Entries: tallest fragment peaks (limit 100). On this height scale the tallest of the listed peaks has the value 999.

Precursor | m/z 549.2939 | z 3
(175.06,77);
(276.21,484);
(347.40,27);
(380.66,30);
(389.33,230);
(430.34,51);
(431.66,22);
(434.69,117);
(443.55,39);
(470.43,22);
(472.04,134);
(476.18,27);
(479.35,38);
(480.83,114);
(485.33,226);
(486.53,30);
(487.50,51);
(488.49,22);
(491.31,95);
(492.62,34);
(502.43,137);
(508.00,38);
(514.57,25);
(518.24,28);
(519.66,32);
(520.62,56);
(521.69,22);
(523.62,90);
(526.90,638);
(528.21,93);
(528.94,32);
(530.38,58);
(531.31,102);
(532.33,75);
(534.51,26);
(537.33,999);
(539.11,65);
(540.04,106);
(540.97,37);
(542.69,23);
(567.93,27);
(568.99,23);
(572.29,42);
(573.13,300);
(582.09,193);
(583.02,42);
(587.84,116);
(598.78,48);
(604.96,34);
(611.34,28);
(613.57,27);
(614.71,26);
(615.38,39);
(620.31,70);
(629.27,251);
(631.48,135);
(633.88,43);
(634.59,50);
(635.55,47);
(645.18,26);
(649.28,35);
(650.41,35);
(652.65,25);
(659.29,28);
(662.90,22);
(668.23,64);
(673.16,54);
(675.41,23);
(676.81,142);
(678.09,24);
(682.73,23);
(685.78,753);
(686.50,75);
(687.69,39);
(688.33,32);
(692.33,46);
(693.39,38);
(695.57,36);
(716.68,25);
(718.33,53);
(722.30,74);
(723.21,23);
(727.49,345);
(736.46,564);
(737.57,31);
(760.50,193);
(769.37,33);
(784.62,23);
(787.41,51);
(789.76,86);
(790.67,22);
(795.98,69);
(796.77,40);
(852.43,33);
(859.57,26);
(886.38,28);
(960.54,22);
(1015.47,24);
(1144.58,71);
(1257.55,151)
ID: SSPAETLTVEEILTR [confident]
PTMs: none | Chemical formula: C70H120N18O27 | Theoretical neutral mass: 1644.8570 Da | Precursor mass error: +1.7 ppm | Protein: Fibropellin-1 (A0A8W8JHD7) | Protein's organism: Magallana gigas
Peak annotations: 276.21 y2; 389.33 y3; 430.34 y7²⁺; 434.69 b9-H2O²⁺; 472.04 y8-H2O²⁺; 480.83 y8²⁺; 485.33 y4-NH3; 502.43 y4; 537.33 y9²⁺; 573.13 b11²⁺ or b6; 587.84 y10²⁺; 629.27 b12²⁺; 631.48 y5; 676.81 b13-H2O²⁺; 685.78 b13²⁺; 727.49 b14-H2O²⁺ or y13-H2O²⁺; 736.46 y13²⁺ or b14²⁺; 760.50 y6; 787.41 b8; 859.57 y7; 960.54 y8; 1015.47 b10; 1144.58 b11; 1257.55 b12

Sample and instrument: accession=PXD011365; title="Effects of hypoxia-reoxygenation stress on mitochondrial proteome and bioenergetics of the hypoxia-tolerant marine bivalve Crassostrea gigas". The sample was obtained from Magallana gigas. Sample conditions: material: gill mitochondria. Peptides were generated by digestion with trypsin. Ions fragmented via CID. Fragment masses are of low resolution, good to about 0.5 m/z.